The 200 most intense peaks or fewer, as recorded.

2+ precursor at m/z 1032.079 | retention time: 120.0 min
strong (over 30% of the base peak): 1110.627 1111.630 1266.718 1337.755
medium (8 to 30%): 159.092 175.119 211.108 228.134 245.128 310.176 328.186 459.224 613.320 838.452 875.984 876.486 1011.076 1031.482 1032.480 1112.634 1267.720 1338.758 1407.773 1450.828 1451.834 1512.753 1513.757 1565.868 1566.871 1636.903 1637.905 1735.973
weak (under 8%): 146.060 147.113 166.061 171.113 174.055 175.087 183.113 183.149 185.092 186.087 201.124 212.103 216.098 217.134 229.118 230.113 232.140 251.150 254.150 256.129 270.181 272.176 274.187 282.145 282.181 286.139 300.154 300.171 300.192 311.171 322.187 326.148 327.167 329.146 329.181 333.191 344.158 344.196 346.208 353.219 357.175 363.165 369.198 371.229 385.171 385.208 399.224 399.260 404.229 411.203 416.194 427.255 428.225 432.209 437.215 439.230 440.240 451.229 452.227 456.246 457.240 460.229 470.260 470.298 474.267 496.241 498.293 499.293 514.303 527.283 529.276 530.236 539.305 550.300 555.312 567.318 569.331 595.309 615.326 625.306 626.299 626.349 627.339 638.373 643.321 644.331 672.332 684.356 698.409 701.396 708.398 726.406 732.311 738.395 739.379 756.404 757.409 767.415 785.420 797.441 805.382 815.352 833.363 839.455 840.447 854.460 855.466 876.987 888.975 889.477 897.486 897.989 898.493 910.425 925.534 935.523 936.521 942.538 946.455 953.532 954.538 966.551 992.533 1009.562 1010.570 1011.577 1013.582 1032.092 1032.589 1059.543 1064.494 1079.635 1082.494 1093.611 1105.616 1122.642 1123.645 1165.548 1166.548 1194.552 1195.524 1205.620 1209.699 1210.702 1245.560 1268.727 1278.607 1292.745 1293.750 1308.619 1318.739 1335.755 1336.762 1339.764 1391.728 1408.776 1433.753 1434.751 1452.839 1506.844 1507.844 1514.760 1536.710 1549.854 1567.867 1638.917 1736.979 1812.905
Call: K(+100.02)VVADIAGVPAQINIAEVR
Confidence: highly likely
Alternative assignments: n/a
PTMs: succinylation on K1
Elemental formula: C91H155N25O29
Monoisotopic mass: 2062.1423 Da
Share of listed intensity explained: 50%
Precursor neutral mass: 2062.143 Da
What each peak is: 1110.627 y10; 1111.630 y10 iso1; 1337.755 y13; 1266.718 y12; 1338.758 y13 iso1; 1267.720 y12 iso1; 1636.903 y16; 328.186 b2; 1637.905 y16 iso1; 1450.828 y14; 310.176 b2-H2O; 1565.868 y15; 228.134 internal-IN; 1451.834 y14 iso1; 1566.871 y15 iso1; 613.320 b5; 175.119 y1; 1112.634 y10 iso2; 1735.973 y17; 229.118 internal-DI; 1209.699 y11; 1736.979 y17 iso1; 427.255 b3; 274.187 y2; 399.224 internal-VADI; 953.532 b9; 726.406 b6; 498.293 b4; 595.309 b5-H2O; 854.460 b8; 1339.764 y13 iso2; 300.154 internal-ADI; 1210.702 y11 iso1; 457.240 y4-NH3; 1268.727 y12 iso2; 474.267 y4; 925.534 a9; 385.208 internal-VVAD; 797.441 b7; 399.260 a3; 954.538 b9 iso1; 701.396 y6; 708.398 b6-H2O; 1638.917 y16 iso2; 1093.611 y10-NH3; 935.523 b9-H2O; 936.521 b9-H2O iso1; 171.113 internal-VA; 254.150 internal-GVP; 698.409 a6; 357.175 internal-DIAG; 300.192 a2; 1452.839 y14 iso2; 286.139 internal-VAD; 270.181 internal-VVA; 855.466 b8 iso1; 1567.867 y15 iso2; 470.298 a4; 1013.582 y9; 499.293 b4 iso1; 942.538 y8; 201.124 a1

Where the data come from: The digest was prepared with trypsin. Data were collected with HCD fragmentation on Q Exactive HF.